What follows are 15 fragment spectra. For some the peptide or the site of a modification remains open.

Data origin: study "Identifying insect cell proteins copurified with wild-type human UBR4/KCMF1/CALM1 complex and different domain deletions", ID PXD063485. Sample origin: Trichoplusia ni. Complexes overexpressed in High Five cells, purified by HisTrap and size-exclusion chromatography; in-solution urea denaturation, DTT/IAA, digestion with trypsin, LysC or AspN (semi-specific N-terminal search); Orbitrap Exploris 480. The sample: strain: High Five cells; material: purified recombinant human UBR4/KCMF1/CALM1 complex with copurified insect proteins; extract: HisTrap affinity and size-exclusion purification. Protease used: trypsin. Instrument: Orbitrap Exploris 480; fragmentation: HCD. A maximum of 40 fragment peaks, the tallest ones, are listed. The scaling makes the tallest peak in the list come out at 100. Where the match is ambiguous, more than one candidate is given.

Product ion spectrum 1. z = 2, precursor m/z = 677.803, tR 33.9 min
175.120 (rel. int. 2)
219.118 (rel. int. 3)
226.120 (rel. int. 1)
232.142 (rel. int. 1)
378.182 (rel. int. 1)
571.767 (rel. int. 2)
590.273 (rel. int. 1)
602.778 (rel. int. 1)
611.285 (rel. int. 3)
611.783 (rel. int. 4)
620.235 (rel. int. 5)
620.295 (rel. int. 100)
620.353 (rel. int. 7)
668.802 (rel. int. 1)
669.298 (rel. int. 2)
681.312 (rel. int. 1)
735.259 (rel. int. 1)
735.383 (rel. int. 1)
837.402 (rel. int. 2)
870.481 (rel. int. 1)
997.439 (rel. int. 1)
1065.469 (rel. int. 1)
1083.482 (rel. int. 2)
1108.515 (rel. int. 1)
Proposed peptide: no confident match
Neutral mass: 1353.591 Da

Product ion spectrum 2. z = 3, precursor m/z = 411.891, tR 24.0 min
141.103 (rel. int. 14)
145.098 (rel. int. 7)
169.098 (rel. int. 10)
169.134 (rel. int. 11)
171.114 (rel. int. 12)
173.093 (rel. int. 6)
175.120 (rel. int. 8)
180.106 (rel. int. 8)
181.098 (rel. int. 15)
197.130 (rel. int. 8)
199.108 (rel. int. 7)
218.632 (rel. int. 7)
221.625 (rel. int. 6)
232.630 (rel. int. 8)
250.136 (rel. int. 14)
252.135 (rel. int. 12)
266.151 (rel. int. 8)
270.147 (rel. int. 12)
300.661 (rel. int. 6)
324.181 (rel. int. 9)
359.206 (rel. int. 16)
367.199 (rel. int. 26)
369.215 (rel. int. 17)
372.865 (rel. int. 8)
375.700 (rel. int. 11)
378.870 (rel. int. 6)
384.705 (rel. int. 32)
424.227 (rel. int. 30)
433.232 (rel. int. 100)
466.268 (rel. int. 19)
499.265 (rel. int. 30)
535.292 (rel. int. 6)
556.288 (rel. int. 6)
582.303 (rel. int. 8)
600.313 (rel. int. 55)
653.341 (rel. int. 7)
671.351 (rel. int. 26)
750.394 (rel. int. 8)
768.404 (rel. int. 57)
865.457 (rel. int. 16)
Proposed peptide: VPTAPPATGT[Dehydrated]PSR
Certainty: highly likely, 90%
Calculated mass: 1232.6513 Da; Organism: Trichoplusia ni; Neutral mass: 1232.651 Da
Ions assigned: y1 = 175.120; y3 = 359.206; y3(2+) = 180.106; y4(2+) = 221.625; y5 = 499.265; y5(2+) = 250.136; y6 = 600.313; y6(2+) = 300.661; y7 = 671.351; y8 = 768.404; y8(2+) = 384.705; y9 = 865.457; y9(2+) = 433.232; y12(3+) = 378.870; b2 = 197.130; b4 = 369.215; b5 = 466.268; y6-H2O = 582.303; y7-H2O = 653.341; y8-H2O = 750.394; y8-H2O(2+) = 375.700; a2 = 169.134; int(AP-CO) = 141.103; int(TA-CO) = 145.098; int(AP) = 169.098; int(PT-CO) = 171.114; int(TA) = 173.093; int(T[Dehydrated]P) = 181.098; int(PT) = 199.108; int(PTA-H2O) = 252.135; int(APP) = 266.151; int(PTA) = 270.147; int(PTAP) = 367.199; int(PTAPPA) = 535.292

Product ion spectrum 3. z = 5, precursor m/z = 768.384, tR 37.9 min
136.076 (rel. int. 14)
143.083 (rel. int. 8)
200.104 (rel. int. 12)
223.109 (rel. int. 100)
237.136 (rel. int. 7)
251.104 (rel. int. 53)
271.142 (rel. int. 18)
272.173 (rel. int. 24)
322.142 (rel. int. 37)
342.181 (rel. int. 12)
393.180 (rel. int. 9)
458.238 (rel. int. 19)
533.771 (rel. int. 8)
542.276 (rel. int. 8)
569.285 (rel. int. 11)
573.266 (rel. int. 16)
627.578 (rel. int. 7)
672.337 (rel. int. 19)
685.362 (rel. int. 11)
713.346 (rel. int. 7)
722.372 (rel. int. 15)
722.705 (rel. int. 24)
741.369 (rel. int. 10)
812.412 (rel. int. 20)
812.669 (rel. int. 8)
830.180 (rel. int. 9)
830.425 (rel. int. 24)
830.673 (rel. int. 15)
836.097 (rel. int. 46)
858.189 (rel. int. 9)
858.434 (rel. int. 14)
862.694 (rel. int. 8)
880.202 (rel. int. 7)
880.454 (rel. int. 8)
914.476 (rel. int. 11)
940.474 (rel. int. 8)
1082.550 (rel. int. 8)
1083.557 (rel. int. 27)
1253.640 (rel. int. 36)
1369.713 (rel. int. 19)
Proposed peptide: SYAAQAAQAAYHVPPFPPHQQHAPATSVNKVN[Deamidated]GEPR
Certainty: highly likely, 90%
Calculated mass: 3836.8772 Da; Organism: Trichoplusia ni; Neutral mass: 3836.884 Da
Ions assigned: y2 = 272.173; y4 = 458.238; y5 = 573.266; y6 = 672.337; y8 = 914.476; y13 = 1369.713; y13(2+) = 685.362; y20(3+) = 722.372; y23(2+) = 1253.640; y23(3+) = 836.097; b2 = 251.104; b3 = 322.142; b4 = 393.180; y10-NH3 = 1083.557; y10-NH3(2+) = 542.276; a2 = 223.109; int(AA) = 143.083; int(AQ) = 200.104; int(HV) = 237.136; int(AAQ) = 271.142; int(PPF) = 342.181; imm Y = 136.076; y20(3+) isotope = 722.705

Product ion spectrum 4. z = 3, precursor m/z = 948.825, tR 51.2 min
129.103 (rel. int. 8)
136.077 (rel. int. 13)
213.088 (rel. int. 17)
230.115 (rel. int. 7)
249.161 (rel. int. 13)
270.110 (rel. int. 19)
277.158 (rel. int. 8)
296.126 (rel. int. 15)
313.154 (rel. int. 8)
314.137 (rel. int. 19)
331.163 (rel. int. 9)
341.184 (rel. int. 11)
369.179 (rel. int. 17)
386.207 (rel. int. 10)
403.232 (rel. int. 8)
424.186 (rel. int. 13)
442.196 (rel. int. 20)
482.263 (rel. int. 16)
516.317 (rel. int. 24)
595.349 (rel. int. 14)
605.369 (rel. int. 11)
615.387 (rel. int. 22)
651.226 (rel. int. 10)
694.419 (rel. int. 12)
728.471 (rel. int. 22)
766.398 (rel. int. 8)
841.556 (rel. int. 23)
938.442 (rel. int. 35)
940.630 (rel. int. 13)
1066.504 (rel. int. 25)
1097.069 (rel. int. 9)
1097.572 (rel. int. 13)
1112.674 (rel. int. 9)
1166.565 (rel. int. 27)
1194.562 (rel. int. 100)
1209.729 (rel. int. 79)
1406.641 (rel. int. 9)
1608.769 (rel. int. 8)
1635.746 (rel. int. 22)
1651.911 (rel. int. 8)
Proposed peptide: IYFRGEGDQQPDTQPGDVIIVLQQK
Certainty: almost certain, 99%
Calculated mass: 2843.4454 Da; Organism: Trichoplusia ni; Neutral mass: 2843.453 Da
Ions assigned: y3 = 403.232; y4 = 516.317; y5 = 615.387; y6 = 728.471; y7 = 841.556; y8 = 940.630; y10 = 1112.674; y11 = 1209.729; y11(2+) = 605.369; b2 = 277.158; b6 = 766.398; b8 = 938.442; b9 = 1066.504; b10 = 1194.562; b12 = 1406.641; b14 = 1635.746; y1-H2O = 129.103; y3-NH3 = 386.207; a2 = 249.161; a10 = 1166.565; int(PD) = 213.088; int(TQ) = 230.115; int(PGD) = 270.110; int(PDT-H2O) = 296.126; int(PDT) = 314.137; int(PGDV) = 369.179; int(QPDT) = 442.196; int(PGDVI) = 482.263; int(PGDVII) = 595.349; imm Y = 136.077

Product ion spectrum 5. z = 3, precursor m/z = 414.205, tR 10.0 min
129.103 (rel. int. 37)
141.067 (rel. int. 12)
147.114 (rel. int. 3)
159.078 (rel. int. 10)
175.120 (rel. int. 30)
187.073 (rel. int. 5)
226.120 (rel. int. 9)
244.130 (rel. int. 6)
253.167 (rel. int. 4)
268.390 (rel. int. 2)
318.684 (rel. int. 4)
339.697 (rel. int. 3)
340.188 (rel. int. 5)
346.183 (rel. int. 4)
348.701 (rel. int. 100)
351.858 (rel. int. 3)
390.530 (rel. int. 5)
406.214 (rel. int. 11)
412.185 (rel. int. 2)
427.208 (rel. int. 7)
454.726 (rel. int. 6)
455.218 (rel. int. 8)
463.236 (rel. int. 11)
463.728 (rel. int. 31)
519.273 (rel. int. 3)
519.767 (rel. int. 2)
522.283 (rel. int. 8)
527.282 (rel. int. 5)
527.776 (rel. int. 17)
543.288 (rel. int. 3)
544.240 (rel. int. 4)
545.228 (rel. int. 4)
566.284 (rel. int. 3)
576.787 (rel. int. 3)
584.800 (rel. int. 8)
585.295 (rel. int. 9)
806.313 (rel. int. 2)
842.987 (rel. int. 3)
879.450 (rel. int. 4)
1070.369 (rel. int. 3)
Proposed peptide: ADKN[Deamidated]DIRHDR
Certainty: almost certain, 98%
Calculated mass: 1239.5956 Da; Organism: Trichoplusia ni; Neutral mass: 1239.593 Da
Ions assigned: y1 = 175.120; y3 = 427.208; y5(2+) = 348.701; y6(2+) = 406.214; y7(2+) = 463.728; y8(2+) = 527.776; y9(2+) = 585.295; y9(3+) = 390.530; b2 = 187.073; b5 = 545.228; y4-NH3 = 566.284; y5-H2O(2+) = 339.697; y5-NH3(2+) = 340.188; y7-H2O(2+) = 454.726; y7-NH3(2+) = 455.218; b4-H2O = 412.185; a2 = 159.078; int(DK) = 244.130; int(DIRH) = 522.283

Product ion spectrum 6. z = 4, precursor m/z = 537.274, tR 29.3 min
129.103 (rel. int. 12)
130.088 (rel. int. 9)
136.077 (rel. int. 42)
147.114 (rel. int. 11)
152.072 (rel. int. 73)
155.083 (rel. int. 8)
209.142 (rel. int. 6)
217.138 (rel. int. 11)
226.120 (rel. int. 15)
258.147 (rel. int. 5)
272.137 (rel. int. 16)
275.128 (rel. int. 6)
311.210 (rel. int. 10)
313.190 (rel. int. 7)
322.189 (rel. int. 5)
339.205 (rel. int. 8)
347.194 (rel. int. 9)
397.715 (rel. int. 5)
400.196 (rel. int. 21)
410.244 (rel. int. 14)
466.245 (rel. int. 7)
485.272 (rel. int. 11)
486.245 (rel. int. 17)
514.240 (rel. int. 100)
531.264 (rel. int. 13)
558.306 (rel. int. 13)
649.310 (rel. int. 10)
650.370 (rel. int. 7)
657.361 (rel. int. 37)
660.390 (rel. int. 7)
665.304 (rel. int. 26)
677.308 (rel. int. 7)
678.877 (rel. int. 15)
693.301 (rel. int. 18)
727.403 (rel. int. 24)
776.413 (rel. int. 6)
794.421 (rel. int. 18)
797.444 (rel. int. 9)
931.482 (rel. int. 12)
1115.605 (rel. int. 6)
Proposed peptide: no peptide assigned
Neutral mass: 2145.067 Da

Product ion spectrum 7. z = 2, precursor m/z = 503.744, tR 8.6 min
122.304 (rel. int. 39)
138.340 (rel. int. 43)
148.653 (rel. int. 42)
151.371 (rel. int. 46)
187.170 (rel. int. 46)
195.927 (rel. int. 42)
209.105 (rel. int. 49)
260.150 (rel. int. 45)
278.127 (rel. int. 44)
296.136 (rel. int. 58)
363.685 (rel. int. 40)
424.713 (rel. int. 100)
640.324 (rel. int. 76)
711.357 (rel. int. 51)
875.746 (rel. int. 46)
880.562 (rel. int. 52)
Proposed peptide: ASHAHVN[Deamidated]GGR
Certainty: more likely than not, 70%
Neutral mass: 1005.473 Da
Ions assigned: y6 = 640.324; y7 = 711.357; y8(2+) = 424.713; b3 = 296.136; b3-H2O = 278.127; int(HA) = 209.105

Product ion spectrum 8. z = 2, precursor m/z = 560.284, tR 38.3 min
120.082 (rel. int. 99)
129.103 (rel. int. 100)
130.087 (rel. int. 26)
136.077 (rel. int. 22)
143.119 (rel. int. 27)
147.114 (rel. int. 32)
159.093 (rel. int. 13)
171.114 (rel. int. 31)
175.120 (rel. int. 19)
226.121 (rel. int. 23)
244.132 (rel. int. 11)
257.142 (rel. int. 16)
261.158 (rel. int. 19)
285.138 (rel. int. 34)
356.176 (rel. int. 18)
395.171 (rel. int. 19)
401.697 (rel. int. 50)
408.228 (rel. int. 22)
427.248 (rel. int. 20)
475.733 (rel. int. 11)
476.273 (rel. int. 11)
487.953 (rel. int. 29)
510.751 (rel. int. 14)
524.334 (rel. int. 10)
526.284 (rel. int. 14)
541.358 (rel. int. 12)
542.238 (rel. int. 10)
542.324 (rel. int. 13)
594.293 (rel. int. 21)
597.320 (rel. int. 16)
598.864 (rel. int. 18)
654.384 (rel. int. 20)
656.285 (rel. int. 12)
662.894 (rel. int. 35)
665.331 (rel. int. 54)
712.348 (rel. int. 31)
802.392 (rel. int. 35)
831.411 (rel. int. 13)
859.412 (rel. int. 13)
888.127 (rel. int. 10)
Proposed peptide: VAFHAADFNK
Certainty: almost certain, 99%
Calculated mass: 1118.5509 Da; Organism: Trichoplusia ni; Neutral mass: 1118.553 Da
Ions assigned: y1 = 147.114; y2 = 261.158; y3 = 408.228; y5 = 594.293; y6 = 665.331; y7 = 802.392; y7(2+) = 401.697; y9(2+) = 510.751; b2 = 171.114; b5 = 526.284; b6 = 597.320; b7 = 712.348; b8 = 859.412; y1-H2O = 129.103; y1-NH3 = 130.087; y2-NH3 = 244.132; a2 = 143.119; int(FH-CO) = 257.142; int(FH) = 285.138; int(AFH) = 356.176; int(HAAD) = 395.171; imm F = 120.082

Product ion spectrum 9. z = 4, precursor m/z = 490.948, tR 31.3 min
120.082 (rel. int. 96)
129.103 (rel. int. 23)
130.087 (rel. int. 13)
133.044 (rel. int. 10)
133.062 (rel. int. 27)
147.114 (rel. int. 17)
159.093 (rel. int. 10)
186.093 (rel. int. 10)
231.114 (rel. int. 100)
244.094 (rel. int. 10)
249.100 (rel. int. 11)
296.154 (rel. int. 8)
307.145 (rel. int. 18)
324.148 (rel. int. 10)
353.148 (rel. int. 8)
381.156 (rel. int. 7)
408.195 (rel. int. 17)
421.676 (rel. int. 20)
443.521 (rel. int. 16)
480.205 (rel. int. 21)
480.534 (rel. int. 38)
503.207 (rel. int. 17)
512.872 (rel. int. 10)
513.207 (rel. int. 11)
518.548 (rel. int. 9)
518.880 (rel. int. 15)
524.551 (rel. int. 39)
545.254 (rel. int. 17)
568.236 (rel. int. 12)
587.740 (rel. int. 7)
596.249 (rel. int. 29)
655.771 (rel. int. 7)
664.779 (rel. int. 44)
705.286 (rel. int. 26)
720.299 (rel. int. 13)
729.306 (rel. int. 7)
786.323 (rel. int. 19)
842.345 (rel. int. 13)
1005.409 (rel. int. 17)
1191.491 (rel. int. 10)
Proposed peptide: EFMNQ[Ammonia-loss]HWYHC[Carbamidomethyl]HTC[Carbamidomethyl]K
Certainty: about even, 50%
Other possibilities: EFMN[Ammonia-loss]QHWYHC[Carbamidomethyl]HTC[Carbamidomethyl]K (less likely, 20%)
Neutral mass: 1959.763 Da
Ions assigned (first sequence): y1 = 147.114; y2 = 307.145; y3 = 408.195; y4 = 545.254; y5 = 705.286; y5(2+) = 353.148; y6 = 842.345; y6(2+) = 421.676; y7 = 1005.409; y7(2+) = 503.207; y8 = 1191.491; y8(2+) = 596.249; y9(2+) = 664.779; y9(3+) = 443.521; y10(2+) = 720.299; y10(3+) = 480.534; y11(3+) = 518.548; y1-H2O = 129.103; y1-NH3 = 130.087; y8-NH3(2+) = 587.740; y9-H2O(2+) = 655.771; int(Q[Ammonia-loss]H) = 249.100; int(HW-CO) = 296.154; int(HW) = 324.148; imm F = 120.082; imm C(cam) = 133.044; imm W = 159.093; y11(3+) isotope = 518.880

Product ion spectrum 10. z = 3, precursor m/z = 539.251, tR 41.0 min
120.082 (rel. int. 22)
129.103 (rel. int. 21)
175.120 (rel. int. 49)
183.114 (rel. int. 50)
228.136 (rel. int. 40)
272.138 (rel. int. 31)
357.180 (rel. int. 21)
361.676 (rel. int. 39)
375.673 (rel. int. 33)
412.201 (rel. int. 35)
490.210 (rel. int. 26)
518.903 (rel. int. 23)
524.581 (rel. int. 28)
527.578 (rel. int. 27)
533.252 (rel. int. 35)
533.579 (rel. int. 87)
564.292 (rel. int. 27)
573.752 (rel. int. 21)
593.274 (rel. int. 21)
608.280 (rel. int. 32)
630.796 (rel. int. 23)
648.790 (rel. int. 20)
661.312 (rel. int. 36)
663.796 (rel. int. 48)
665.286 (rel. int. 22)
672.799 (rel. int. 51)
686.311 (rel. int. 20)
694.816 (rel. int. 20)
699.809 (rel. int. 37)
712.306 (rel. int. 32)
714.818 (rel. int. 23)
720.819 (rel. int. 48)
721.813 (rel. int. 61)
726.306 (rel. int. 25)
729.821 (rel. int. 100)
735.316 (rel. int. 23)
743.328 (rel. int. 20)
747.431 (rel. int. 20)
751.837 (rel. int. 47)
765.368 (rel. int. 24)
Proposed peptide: LNELLETSNFQNR and a calcium ion in place of two protons (+37.947 Da), position not fixed by the fragments
Certainty: highly likely, 90%
Organism: Trichoplusia ni; Neutral mass: 1614.731 Da
Ions assigned: y1 = 175.120; y4 = 564.292; y6 = 765.368; y9(2+) = 573.752; y11(2+) = 694.816; y12(2+) = 751.837; b2 = 228.136; b3 = 357.180; y2-NH3 = 272.138; y5-NH3 = 661.312; y12-NH3(2+) = 743.328; precursor-H2O(3+) = 533.252; precursor-NH3(3+) = 533.579; imm F = 120.082

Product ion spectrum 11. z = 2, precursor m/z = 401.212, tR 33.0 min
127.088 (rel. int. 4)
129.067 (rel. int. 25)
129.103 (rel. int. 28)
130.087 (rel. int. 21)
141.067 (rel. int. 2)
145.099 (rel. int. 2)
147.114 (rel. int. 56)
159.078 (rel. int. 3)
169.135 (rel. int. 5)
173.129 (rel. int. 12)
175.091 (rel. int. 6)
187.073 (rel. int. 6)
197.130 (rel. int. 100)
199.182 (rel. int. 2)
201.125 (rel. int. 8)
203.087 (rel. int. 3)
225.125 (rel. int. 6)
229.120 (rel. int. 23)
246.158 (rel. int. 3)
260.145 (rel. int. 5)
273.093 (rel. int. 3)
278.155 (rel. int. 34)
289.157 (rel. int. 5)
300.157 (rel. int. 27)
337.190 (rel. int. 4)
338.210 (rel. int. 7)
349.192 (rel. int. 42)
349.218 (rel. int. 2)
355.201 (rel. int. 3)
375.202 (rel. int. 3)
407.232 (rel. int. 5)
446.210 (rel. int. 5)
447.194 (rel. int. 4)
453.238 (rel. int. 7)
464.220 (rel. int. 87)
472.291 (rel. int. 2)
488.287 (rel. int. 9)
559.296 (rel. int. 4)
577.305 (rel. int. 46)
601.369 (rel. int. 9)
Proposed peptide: [Glu->pyro-Glu]-EILDAMK
Certainty: more likely than not, 75%
Neutral mass: 800.409 Da
Ions assigned: y1 = 147.114; y2 = 278.155; y3 = 349.192; y4 = 464.220; y5 = 577.305; y5(2+) = 289.157; b2 = 225.125; b3 = 338.210; b4 = 453.238; y1-H2O = 129.103; y1-NH3 = 130.087; y2-H2O = 260.145; y4-H2O = 446.210; y4-NH3 = 447.194; y5-H2O = 559.296; a2 = 197.130; int(DA-CO) = 159.078; int(AM-CO) = 175.091; int(DA) = 187.073; int(LD-CO) = 201.125; int(AM) = 203.087; int(LD) = 229.120; int(LDA) = 300.157

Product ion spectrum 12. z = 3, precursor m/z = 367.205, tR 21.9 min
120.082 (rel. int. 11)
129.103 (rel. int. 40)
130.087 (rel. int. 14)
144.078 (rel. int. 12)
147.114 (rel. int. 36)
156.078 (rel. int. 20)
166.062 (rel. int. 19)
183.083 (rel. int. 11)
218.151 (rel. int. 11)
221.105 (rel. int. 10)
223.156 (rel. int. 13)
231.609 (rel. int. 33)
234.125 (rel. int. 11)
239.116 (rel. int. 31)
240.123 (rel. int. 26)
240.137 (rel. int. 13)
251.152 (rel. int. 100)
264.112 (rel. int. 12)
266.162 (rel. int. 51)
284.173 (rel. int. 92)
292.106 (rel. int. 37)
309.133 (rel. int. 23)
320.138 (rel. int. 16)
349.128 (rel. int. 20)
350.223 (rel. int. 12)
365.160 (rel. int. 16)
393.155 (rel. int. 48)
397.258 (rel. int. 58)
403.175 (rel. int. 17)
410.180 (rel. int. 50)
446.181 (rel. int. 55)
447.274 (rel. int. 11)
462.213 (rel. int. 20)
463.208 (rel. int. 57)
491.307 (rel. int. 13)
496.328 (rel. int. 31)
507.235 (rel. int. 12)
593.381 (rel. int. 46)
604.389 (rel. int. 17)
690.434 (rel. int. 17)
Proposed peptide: [Carbamyl]-QHTPPVLHK
Certainty: more likely than not, 75%
Neutral mass: 1098.593 Da
Ions assigned: y1 = 147.114; y2 = 284.173; y3 = 397.258; y4 = 496.328; y5 = 593.381; y6 = 690.434; b2 = 309.133; b3 = 410.180; b4 = 507.235; y1-H2O = 129.103; y1-NH3 = 130.087; y2-H2O = 266.162; b2-NH3 = 292.106; b3-NH3 = 393.155; a1 = 144.078; int(HT-H2O) = 221.105; int(LH-CO) = 223.156; int(HT) = 239.116; int(LH) = 251.152; int(VLH) = 350.223; int(PVLH) = 447.274

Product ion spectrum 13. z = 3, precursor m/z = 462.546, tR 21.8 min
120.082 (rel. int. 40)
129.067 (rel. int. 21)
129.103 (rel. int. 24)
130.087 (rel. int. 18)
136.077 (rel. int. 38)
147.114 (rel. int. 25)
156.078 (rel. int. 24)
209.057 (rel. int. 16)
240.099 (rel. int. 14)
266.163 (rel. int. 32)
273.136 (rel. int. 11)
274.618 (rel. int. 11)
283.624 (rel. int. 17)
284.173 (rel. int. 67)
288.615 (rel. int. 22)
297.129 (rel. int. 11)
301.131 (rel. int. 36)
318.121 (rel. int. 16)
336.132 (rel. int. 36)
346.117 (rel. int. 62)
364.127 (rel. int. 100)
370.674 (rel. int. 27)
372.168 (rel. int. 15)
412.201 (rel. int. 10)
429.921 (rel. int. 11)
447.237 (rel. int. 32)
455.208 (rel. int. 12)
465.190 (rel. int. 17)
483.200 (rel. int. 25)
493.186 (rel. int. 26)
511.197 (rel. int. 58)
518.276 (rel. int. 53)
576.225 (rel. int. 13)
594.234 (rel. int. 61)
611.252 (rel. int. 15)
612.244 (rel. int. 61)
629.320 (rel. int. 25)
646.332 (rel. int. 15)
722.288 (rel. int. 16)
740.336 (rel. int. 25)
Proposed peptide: EN[Ammonia-loss]HFTQQAYHK
Certainty: more likely than not, 75%
Neutral mass: 1384.616 Da
Ions assigned: y1 = 147.114; y2 = 284.173; y3 = 447.237; y4 = 518.276; y5 = 646.332; b3 = 364.127; b4 = 511.197; b5 = 612.244; y1-H2O = 129.103; y1-NH3 = 130.087; y2-H2O = 266.163; b2-H2O = 209.057; b3-H2O = 346.117; b4-H2O = 493.186; b5-H2O = 594.234; b6-H2O = 722.288; a3 = 336.132; a4 = 483.200; int(YH-CO) = 273.136; int(YH) = 301.131; int(AYH) = 372.168; imm F = 120.082; imm Y = 136.077

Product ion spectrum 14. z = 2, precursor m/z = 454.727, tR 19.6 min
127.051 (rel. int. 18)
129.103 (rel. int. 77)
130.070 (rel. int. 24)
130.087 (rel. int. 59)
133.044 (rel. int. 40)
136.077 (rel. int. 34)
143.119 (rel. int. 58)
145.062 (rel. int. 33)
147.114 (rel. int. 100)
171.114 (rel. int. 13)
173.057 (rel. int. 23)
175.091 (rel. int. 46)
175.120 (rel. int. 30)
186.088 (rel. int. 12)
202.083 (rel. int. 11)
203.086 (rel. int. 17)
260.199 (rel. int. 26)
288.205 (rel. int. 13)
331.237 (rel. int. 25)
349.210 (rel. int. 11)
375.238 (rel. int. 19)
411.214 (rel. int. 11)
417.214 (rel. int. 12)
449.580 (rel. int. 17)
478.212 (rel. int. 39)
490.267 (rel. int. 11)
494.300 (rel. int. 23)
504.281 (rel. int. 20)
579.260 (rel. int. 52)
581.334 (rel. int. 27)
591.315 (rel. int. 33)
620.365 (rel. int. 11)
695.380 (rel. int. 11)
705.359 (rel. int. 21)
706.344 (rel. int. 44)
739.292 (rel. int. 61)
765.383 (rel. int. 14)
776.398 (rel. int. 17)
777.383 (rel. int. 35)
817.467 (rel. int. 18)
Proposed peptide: GS[Dehydrated]SNSYAIK
Certainty: more likely than not, 75%
Other possibilities: GSS[Dehydrated]NSYAIK (less likely, 10%)
Neutral mass: 907.439 Da
Ions assigned (first sequence): y1 = 147.114; y2 = 260.199; y3 = 331.237; y4 = 494.300; y5 = 581.334; y6 = 695.380; b2 = 127.051; y1-H2O = 129.103; y1-NH3 = 130.087; y7-NH3 = 765.383; y8-H2O(2+) = 417.214; a3 = 186.088; imm Y = 136.077

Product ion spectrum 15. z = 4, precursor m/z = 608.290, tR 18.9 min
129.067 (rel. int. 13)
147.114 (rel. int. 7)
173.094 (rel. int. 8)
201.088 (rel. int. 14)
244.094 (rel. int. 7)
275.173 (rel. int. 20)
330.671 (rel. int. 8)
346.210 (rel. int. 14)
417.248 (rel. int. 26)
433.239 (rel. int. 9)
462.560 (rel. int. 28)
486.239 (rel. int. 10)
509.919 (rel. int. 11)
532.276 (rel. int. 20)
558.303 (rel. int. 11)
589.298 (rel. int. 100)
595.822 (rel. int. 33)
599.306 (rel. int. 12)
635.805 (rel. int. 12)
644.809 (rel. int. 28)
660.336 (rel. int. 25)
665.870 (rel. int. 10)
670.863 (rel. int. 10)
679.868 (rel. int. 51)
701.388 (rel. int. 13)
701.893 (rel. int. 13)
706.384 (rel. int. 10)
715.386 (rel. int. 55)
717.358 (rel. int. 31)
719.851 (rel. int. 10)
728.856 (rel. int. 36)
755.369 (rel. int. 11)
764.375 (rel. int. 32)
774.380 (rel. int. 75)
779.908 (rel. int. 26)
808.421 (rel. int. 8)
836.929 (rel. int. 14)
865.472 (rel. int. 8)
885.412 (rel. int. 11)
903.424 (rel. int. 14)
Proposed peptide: EERPRKS[Phospho]PVEPAAEGGAGDAAGAK
Certainty: more likely than not, 75%
Neutral mass: 2429.131 Da
Ions assigned: y1 = 147.114; y3 = 275.173; y4 = 346.210; y5 = 417.248; y6 = 532.276; y7 = 589.298; y8 = 660.336; y8(2+) = 330.671; y9 = 717.358; y10 = 774.380; y11 = 903.424; b10(2+) = 644.809; b11(3+) = 462.560; b12(2+) = 728.856; b12(3+) = 486.239; b13(2+) = 764.375; b13(3+) = 509.919; y11-H2O = 885.412; b7-H3PO4 = 865.472; b7-H3PO4(2+) = 433.239; b10-H3PO4(2+) = 595.822; b10-H2O(2+) = 635.805; b12-H3PO4(2+) = 679.868; b12-H2O(2+) = 719.851; b13-H3PO4(2+) = 715.386; b13-H2O(2+) = 755.369; b14-H3PO4(2+) = 779.908; b15-H3PO4(2+) = 808.421; b16-H3PO4(2+) = 836.929; int(GA) = 129.067; int(AE-CO) = 173.094; int(AE) = 201.088; int(EGG) = 244.094